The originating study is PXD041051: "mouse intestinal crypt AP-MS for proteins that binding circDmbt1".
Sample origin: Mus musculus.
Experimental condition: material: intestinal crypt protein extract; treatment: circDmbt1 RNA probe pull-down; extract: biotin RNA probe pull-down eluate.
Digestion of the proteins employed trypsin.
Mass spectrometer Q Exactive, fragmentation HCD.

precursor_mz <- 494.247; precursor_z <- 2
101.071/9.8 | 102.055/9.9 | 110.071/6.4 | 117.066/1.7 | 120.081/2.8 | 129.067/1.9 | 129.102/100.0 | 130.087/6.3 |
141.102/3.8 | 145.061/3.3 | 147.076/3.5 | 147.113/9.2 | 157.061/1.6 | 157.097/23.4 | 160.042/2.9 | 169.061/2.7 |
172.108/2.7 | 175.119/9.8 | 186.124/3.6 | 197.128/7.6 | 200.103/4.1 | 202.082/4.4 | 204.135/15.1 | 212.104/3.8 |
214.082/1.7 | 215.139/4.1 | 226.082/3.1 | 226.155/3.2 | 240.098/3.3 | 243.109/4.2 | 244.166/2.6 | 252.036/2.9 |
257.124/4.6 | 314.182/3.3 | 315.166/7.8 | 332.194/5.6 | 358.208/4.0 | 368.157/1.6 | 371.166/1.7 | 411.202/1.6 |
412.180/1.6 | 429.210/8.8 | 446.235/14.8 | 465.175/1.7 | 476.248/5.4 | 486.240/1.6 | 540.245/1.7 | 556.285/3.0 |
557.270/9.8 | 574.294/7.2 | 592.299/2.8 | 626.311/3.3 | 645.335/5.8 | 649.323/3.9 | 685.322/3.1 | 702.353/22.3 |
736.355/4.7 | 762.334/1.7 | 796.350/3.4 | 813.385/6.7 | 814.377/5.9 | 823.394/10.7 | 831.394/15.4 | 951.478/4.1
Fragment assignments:
147.113	y1 +K
204.135	y2 +G
332.194	y3 +Q
446.235	y4 +N
574.294	y5 +Q
645.335	y6 +A
702.353	y7 +G
831.394	y8 +E
157.097	b2 +GV
130.087	y1-NH3
186.124	y2-H2O
314.182	y3-H2O
315.166	y3-NH3
429.210	y4-NH3
557.270	y5-NH3
685.322	y7-NH3
813.385	y8-H2O
129.102	a2
129.067	GA internal
172.108	AQ-CO internal
200.103	AQ internal
243.109	QN internal
257.124	GAQ internal
371.166	QNQ internal
101.071	imm. Q
102.055	imm. E
Top candidate: GVEGAQNQGK
Probability correct: 99%
Modifications: none
Chemical formula: C39H66N14O16
Theoretical neutral mass: 986.4781 Da
Bond coverage: 8 of 9
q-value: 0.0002
Protein's organism: Mus musculus
Measured neutral mass: 986.479 Da
Order not shown by the fragments: G1-V2